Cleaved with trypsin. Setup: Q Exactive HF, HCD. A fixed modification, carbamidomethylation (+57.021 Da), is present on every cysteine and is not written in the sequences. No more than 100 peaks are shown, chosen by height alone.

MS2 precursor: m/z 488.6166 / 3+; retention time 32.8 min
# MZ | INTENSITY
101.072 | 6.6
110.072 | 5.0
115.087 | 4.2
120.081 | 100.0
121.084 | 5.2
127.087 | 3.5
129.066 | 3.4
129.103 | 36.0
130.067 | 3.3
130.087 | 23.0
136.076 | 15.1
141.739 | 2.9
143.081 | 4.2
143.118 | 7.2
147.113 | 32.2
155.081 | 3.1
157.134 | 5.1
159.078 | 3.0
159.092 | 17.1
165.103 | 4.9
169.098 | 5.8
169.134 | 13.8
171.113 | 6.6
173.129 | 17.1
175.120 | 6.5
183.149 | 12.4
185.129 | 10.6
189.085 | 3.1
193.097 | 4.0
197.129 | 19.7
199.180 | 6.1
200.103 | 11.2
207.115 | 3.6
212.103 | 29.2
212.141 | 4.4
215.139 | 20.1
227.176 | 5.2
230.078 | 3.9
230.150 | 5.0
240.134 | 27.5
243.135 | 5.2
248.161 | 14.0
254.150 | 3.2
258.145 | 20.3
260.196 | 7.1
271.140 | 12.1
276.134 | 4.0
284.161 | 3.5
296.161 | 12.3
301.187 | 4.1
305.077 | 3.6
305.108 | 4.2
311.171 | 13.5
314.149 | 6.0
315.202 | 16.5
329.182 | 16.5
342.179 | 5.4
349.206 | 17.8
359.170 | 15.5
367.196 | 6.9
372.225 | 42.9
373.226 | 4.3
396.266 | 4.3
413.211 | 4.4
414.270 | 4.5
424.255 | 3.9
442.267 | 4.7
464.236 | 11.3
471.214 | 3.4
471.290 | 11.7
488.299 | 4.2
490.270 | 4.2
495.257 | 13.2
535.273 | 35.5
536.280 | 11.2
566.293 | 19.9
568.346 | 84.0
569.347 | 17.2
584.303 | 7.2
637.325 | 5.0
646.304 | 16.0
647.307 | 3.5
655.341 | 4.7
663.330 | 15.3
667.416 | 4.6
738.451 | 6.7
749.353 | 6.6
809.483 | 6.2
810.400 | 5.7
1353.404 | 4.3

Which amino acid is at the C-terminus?
Lysine [K].

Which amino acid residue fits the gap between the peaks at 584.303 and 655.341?
For a gap of 71.038, the match is alanine (A), with residue mass 71.037.

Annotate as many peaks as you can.
101.072 (imm. Q); 129.103 (y1-H2O); 130.087 (y1-NH3); 147.113 (y1); 215.139 (a2); 243.135 (b2); 254.150 (internal-PVG); 271.140 (internal-AAQ); 296.161 (b3-H2O); 315.202 (y3); 342.179 (internal-AAQA); 367.196 (b4-H2O); 372.225 (y4); 373.226 (y4 isotope); 471.290 (y5); 495.257 (b5-H2O); 566.293 (b6-H2O); 568.346 (y6); 569.347 (y6 isotope); 584.303 (b6); 637.325 (b7-H2O); 655.341 (b7); 667.416 (y7); 738.451 (y8); 809.483 (y9)

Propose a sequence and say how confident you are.
EIAAQAAAAVPVGPAK [highly likely, 90%]
Probably co-isolated: LGSIAPNFQADTTK, charge 3, m/z 488.26; its peaks: 171.113 (b2); 248.161 (y2); 258.145 (b3); 349.206 (y3); 442.267 (b5); 464.236 (y4); 535.273 (y5); 663.330 (y6); 810.400 (y7)